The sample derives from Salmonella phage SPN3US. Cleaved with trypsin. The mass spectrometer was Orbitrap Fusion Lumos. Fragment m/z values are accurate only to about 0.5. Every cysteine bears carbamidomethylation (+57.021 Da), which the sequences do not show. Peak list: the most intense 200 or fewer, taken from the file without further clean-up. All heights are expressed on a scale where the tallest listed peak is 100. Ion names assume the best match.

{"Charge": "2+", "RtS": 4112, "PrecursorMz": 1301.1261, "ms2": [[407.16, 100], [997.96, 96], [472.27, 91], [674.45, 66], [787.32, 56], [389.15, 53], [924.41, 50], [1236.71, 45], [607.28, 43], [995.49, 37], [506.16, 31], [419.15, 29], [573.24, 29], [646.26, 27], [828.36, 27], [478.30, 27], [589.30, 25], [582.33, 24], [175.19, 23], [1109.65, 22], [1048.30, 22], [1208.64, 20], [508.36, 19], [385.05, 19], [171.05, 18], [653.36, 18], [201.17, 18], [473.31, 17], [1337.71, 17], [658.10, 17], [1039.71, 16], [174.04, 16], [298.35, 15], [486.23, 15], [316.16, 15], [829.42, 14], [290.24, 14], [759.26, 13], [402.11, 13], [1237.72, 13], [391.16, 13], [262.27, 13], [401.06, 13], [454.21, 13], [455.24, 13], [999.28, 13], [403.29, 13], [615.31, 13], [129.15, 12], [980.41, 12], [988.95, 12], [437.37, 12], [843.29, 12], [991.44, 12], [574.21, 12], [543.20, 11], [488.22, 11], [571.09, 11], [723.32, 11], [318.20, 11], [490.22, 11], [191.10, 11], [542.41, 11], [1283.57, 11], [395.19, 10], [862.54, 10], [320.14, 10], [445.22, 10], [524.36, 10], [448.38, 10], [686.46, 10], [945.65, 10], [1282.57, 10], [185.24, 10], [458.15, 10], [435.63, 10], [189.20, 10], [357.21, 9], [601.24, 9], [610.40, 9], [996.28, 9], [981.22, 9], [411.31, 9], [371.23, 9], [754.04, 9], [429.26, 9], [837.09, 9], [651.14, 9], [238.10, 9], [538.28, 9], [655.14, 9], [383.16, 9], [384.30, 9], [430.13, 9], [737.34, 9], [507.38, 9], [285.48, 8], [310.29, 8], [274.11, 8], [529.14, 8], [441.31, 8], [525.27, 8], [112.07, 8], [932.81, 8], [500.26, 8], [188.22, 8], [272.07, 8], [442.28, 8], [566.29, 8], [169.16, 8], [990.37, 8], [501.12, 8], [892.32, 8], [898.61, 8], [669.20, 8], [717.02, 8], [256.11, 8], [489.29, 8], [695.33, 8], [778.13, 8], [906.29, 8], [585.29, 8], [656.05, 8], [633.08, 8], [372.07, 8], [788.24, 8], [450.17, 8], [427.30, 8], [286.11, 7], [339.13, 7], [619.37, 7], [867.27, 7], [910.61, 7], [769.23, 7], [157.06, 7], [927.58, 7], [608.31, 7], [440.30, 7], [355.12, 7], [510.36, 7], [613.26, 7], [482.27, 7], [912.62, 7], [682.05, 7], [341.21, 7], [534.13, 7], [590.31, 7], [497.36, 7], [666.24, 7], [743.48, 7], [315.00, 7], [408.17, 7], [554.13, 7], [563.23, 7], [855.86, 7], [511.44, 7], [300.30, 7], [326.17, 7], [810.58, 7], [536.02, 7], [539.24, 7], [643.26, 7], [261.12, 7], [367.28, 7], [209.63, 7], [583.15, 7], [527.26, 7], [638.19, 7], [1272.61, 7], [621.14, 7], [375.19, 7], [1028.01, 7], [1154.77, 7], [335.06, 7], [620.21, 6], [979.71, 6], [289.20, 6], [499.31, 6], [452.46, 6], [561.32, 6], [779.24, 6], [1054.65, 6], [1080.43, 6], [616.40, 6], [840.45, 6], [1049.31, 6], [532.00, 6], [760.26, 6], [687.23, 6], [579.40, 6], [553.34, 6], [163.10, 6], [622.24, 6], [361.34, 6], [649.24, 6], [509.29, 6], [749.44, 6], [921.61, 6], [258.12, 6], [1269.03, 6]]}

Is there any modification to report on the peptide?
Affirmative: dioxidation on W3.

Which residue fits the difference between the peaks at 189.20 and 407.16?
Gap: 217.96 | Match: tryptophan (W) with dioxidation | Residue mass: 218.07

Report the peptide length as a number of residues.
A total of 24 residues.

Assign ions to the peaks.
175.19 is y1 +R, 262.27 is y2 +S, 375.19 is y3 +L, 472.27 is y4 +P, 573.24 is y5 +T, 674.45 is y6 +T, 787.32 is y7 +L, 924.41 is y8 +H, 995.49 is y9 +A, 1109.65 is y10 +N, 1208.64 is y11 +V, 1337.71 is y12 +E, 997.96 is y19++, 189.20 is b2 +ST, 407.16 is b3 +W(diox), 506.16 is b4 +V, 607.28 is b5 +T, 862.54 is b8 +PSA, 991.44 is b9 +E, 157.06 is y1-H2O, 357.21 is y3-H2O, 171.05 is b2-H2O, 389.15 is b3-H2O, 488.22 is b4-H2O, 589.30 is b5-H2O, 478.30 is a4, 408.17 is b3 M+1, 473.31 is y4 M+1, 574.21 is y5 M+1, 590.31 is b5-H2O M+1, 608.31 is b5 M+1, 788.24 is y7 M+1

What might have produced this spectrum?
STW(diox)VTPSAESADEVNAHLTTPLSR
Confidence: probable, 90%

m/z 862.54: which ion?
m/z 862.54 is b8: the first 8 residues (STWVTPSA), charge 1+.